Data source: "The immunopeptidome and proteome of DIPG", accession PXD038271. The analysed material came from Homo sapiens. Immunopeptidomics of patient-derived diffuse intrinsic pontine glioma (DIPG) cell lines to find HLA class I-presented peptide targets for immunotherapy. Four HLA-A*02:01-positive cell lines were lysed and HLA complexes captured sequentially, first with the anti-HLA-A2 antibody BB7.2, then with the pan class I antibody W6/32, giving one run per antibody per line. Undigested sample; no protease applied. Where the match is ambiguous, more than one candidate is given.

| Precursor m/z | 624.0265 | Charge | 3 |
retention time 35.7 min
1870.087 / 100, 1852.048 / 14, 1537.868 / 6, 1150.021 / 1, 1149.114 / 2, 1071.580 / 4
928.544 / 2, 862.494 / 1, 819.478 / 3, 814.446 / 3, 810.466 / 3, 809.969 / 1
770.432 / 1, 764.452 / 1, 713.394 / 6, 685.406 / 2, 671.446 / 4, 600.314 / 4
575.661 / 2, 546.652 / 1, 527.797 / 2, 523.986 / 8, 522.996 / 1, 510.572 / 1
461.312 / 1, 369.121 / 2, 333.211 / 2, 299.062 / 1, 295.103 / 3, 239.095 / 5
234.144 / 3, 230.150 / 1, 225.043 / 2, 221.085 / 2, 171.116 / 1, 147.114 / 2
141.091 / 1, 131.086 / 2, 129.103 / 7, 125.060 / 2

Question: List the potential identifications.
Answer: RADLSGITKEQPLKVSK
Estimated confidence: near certain

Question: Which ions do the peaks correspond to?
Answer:
* 1870.087 = prec
* 129.103 = y1-H2O
* 1537.868 = b14
* 713.394 = b7
* 671.446 = y6
* 600.314 = b6
* 1071.580 = b10
* 234.144 = y2
* 810.466 = b15-NH3²⁺
* 814.446 = b8
* 928.544 = y8
* 147.114 = y1
* 333.211 = y3
* 862.494 = b16²⁺
* 809.969 = b15-H2O²⁺
* 764.452 = y14²⁺
* 461.312 = y4

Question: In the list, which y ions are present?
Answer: y1, y2, y3, y4, y6, y8 and y14.

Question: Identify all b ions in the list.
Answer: b6, b7, b8, b10, b14 and b16.

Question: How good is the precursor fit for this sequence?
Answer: That is an error of -5.7 ppm, since the calculated m/z is 624.0301.

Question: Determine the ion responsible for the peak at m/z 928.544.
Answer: Assignment for m/z 928.544: y8, i.e. the last 8 residues (EQPLKVSK), charge 1+.